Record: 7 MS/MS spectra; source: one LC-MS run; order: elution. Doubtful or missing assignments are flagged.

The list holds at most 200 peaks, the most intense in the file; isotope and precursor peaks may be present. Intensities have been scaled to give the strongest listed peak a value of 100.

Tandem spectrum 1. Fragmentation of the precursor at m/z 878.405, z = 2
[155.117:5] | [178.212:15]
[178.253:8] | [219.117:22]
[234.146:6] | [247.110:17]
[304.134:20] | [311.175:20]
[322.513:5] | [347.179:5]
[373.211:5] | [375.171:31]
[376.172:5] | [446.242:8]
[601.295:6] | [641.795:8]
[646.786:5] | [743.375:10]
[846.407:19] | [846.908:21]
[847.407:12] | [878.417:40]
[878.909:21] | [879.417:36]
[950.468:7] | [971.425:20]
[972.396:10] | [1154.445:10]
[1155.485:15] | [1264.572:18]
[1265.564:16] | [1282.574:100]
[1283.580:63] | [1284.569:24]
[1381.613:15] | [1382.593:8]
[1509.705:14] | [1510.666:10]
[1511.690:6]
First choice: not identified

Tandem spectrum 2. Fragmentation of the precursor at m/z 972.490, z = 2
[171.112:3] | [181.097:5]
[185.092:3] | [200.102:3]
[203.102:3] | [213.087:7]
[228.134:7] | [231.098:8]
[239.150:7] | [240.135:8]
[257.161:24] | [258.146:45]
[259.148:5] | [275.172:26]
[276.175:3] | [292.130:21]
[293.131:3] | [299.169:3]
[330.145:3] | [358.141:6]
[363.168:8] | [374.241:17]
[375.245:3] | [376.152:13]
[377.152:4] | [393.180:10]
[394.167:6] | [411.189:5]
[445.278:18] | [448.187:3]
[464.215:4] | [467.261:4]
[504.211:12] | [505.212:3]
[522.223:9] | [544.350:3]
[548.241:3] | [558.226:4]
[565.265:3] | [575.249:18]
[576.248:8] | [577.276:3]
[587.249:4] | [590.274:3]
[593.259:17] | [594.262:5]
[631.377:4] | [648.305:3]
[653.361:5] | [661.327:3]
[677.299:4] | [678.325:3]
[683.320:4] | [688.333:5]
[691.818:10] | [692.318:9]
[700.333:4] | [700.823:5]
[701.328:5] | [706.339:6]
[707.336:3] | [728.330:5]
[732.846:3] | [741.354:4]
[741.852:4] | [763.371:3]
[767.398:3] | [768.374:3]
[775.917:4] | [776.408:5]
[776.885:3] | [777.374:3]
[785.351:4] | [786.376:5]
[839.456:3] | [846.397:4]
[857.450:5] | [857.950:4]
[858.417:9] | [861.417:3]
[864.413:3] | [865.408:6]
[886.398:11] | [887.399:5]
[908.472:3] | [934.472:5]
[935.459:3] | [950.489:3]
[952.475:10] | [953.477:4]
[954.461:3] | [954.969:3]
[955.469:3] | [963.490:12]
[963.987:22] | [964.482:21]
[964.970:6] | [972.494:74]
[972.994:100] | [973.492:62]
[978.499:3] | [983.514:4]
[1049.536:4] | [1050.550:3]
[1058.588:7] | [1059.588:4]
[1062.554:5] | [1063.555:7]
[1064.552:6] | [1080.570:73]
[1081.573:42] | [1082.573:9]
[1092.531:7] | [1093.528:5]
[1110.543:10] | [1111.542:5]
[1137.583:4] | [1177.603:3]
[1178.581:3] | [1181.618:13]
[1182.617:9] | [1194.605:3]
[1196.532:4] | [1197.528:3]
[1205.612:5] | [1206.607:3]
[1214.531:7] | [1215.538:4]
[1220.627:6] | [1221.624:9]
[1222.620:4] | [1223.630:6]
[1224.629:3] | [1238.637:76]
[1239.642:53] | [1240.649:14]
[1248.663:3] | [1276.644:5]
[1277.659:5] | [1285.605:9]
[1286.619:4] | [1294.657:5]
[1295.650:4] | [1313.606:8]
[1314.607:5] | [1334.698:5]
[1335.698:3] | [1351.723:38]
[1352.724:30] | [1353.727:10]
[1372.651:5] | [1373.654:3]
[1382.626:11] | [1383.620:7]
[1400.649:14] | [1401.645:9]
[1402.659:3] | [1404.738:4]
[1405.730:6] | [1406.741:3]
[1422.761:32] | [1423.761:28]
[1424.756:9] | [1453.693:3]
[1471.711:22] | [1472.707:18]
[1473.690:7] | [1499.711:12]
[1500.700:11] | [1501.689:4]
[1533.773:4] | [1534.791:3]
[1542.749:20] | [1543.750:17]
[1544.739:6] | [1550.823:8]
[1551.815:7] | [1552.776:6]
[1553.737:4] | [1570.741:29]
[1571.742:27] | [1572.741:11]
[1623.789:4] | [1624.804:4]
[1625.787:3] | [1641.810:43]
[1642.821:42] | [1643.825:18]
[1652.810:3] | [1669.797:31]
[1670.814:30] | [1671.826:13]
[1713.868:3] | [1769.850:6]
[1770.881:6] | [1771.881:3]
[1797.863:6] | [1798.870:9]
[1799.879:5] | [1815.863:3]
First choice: unidentified

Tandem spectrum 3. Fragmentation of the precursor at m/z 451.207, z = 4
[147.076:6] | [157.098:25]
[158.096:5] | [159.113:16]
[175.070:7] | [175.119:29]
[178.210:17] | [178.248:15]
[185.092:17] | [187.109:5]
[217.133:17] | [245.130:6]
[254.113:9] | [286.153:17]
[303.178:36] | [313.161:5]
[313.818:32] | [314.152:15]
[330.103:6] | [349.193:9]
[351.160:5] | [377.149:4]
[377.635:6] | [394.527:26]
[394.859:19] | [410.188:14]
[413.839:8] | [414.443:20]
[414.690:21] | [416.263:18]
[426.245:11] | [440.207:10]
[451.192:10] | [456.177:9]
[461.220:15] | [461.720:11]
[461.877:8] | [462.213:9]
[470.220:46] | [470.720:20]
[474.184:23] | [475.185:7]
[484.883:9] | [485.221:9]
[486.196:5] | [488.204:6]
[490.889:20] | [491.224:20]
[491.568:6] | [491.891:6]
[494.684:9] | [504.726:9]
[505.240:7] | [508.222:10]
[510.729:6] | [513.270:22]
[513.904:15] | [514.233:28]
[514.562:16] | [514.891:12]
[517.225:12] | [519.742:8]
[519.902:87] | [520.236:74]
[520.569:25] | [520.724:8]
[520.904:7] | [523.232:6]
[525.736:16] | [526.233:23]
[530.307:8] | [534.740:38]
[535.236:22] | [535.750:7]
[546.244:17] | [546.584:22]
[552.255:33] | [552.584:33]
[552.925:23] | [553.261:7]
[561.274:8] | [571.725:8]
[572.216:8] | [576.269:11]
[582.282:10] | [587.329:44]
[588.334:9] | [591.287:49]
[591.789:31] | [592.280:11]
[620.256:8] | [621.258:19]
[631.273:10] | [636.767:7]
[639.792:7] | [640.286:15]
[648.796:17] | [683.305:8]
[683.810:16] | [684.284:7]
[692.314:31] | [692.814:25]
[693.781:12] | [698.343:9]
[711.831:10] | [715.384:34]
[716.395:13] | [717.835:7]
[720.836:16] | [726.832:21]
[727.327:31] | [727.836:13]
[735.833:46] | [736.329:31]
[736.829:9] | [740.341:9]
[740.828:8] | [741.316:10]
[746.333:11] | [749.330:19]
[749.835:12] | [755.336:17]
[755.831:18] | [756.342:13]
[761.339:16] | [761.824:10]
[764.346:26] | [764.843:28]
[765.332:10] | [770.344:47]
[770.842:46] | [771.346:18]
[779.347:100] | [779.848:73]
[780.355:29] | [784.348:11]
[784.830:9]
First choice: FPSSSDLESVQGNIQR, carrying a calcium ion in place of two protons (+37.947 Da) at an undetermined site, strong
Marked peaks: 175.12 -> y1, 303.18 -> y2, 416.26 -> y3, 530.31 -> y4, 587.33 -> y5, 715.38 -> y6, 534.74 -> y9^2+, 591.29 -> y10^2+, 648.80 -> y11^2+, 692.31 -> y12^2+, 735.83 -> y13^2+, 779.35 -> y14^2+, 414.44 -> y15^4+, 245.13 -> b2, 621.26 -> b6, 286.15 -> y2-NH3, 513.27 -> y4-NH3, 525.74 -> y9-H2O^2+, 526.23 -> y9-NH3^2+, 582.28 -> y10-H2O^2+, 639.79 -> y11-H2O^2+, 640.29 -> y11-NH3^2+, 683.31 -> y12-H2O^2+, 683.81 -> y12-NH3^2+, 726.83 -> y13-H2O^2+, 727.33 -> y13-NH3^2+, 770.34 -> y14-H2O^2+, 217.13 -> a2, 147.08 -> internal SS-CO, 157.10 -> internal PS-CO, 159.11 -> internal SV-CO, 175.07 -> internal SS, 185.09 -> internal PS, 187.11 -> internal SV, 474.18 -> internal PSSSD, 414.69 -> y15^4+ isotope, 475.19 -> internal PSSSD isotope, 535.24 -> y9^2+ isotope, 588.33 -> y5 isotope, 591.79 -> y10^2+ isotope, 692.81 -> y12^2+ isotope, 736.33 -> y13^2+ isotope, 736.83 -> y13^2+ 2nd isotope, 770.84 -> y14-H2O^2+ isotope, 771.35 -> y14-H2O^2+ 2nd isotope, 779.85 -> y14^2+ isotope, 780.36 -> y14^2+ 2nd isotope

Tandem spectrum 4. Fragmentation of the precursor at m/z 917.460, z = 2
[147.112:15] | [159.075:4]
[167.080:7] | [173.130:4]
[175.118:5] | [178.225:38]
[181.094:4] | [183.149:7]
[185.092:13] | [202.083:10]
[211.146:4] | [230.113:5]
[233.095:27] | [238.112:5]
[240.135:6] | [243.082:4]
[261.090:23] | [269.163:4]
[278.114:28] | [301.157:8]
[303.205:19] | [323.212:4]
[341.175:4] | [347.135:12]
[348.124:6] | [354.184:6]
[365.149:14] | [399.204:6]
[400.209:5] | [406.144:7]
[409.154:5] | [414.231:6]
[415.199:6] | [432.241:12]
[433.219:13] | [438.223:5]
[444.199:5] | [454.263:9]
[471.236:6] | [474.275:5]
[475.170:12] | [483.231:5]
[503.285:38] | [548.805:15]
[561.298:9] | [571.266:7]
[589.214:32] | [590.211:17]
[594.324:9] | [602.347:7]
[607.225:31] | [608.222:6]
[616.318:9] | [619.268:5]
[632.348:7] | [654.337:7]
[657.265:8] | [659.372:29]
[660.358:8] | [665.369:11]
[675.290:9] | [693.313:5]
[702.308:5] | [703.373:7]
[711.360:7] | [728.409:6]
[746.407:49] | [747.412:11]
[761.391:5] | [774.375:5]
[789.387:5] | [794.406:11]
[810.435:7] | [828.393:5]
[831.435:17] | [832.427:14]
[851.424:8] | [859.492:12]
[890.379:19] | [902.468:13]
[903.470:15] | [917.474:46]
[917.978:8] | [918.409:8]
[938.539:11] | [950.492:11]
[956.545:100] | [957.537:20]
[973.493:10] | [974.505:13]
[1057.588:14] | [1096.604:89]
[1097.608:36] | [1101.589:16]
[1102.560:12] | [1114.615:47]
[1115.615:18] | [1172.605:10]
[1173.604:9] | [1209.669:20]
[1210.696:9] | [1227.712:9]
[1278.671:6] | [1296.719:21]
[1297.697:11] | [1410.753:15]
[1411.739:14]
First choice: EMYNS(-18.01)LGTPISGVAEGVK, strong
Protein match: Allophycocyanin alpha chain (apcA, P59856)
Protein positions: 114-131
Marked peaks: 147.11 -> y1, 303.21 -> y3, 432.24 -> y4, 503.29 -> y5, 602.35 -> y6, 659.37 -> y7, 746.41 -> y8, 859.49 -> y9, 956.55 -> y10, 1057.59 -> y11, 1114.62 -> y12, 1227.71 -> y13, 1296.72 -> y14, 1410.75 -> y15, 261.09 -> b2, 607.23 -> b5, 414.23 -> y4-H2O, 728.41 -> y8-H2O, 938.54 -> y10-H2O, 1096.60 -> y12-H2O, 548.81 -> y12-H2O^2+, 1209.67 -> y13-H2O, 243.08 -> b2-H2O, 406.14 -> b3-H2O, 589.21 -> b5-H2O, 702.31 -> b6-H2O, 233.10 -> a2, 159.08 -> internal GT, 183.15 -> internal PI-CO, 211.15 -> internal PI, 240.14 -> internal S(-18.01)LG, 278.11 -> internal YN, 347.14 -> internal YNS(-18.01), 409.15 -> internal MYN, 747.41 -> y8 isotope, 1097.61 -> y12-H2O isotope, 1115.62 -> y12 isotope

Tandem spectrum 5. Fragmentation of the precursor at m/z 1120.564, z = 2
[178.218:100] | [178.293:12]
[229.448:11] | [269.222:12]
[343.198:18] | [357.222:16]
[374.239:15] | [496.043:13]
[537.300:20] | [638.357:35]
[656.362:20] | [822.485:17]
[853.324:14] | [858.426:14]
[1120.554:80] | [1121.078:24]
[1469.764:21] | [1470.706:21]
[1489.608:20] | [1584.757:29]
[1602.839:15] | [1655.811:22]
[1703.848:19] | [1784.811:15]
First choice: KDVLEANSMN(+0.98)SIDAITYQVK, weak or KDVLEAN(+0.98)SMNSIDAITYQVK, very weak
Marked peaks (best match): 374.24 -> y3, 537.30 -> y4, 638.36 -> y5, 822.49 -> y7, 1470.71 -> y13, 1584.76 -> y14, 1655.81 -> y15, 1784.81 -> y16, 343.20 -> b3, 656.36 -> b6, 1703.85 -> b16, 1120.55 -> p^2+

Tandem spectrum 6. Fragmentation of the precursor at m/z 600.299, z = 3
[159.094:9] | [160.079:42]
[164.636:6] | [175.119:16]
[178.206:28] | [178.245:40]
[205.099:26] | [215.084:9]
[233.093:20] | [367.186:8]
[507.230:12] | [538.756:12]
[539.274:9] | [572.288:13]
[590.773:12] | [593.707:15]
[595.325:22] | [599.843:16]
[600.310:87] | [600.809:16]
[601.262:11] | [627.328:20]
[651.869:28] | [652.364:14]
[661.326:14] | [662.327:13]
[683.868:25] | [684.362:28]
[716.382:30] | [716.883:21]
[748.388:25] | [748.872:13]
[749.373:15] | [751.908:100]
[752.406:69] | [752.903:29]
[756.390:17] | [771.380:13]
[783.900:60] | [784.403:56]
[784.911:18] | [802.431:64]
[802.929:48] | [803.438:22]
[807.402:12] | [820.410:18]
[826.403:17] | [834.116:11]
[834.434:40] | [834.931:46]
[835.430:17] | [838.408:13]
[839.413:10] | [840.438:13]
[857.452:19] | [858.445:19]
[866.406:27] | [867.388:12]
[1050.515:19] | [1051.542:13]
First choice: no confident match

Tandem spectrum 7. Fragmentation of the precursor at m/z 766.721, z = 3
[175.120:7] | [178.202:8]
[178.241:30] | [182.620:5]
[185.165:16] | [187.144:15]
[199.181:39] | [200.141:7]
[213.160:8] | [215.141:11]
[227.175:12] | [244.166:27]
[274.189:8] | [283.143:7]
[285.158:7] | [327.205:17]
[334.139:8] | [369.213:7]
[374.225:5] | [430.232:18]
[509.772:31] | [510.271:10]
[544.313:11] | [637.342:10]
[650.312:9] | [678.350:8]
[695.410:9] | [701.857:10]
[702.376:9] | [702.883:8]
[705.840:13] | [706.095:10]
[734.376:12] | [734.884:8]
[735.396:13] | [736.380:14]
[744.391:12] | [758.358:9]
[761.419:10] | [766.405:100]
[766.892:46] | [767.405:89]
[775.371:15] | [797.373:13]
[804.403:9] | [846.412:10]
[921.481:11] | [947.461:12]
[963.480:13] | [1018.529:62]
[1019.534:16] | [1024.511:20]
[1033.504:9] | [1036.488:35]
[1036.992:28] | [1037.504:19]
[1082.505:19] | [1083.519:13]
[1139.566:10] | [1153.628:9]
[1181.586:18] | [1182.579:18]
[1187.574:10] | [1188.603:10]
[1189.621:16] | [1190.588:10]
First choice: IIFDNLEASGVVATASSEEVPK with a sodium ion in place of a proton (+21.982 Da) (unlocalised), weak
Marked peaks: 244.17 -> y2, 775.37 -> y7, 846.41 -> y8, 947.46 -> y9, 637.34 -> y13^2+, 1036.49 -> y20^2+, 227.18 -> b2, 1082.51 -> b10, 1181.59 -> b11, 758.36 -> y7-NH3, 199.18 -> a2, 1036.99 -> y20^2+ isotope, 1182.58 -> b11 isotope

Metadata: Species: Pyropia haitanensis. Conditions of this sample: material: thalli; treatment: desiccation to 5% relative water content. Digestion was done with trypsin. Mass spectrometer Orbitrap Fusion Lumos, fragmentation HCD.